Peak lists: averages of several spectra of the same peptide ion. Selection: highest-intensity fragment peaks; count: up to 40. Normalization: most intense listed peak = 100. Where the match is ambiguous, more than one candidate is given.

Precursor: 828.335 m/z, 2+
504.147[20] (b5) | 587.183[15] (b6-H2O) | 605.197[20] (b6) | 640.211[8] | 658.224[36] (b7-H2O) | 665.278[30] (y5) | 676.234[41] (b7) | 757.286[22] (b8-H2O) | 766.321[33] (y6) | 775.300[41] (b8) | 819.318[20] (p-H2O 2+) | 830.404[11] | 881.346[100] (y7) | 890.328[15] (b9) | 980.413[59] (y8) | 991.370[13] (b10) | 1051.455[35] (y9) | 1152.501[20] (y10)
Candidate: GTDDDTAVDTGC(+57.02)C(+57.02)IR
Assignment confidence: probable
Next best: none
PTMs: carbamidomethylation on C12 and carbamidomethylation on C13
Monoisotopic mass: 1654.6563 Da
Explained intensity: 96%
Backbone bonds with an ion: 6 of 14

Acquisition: The sample originates from Zea mays. Fragmentation = CID.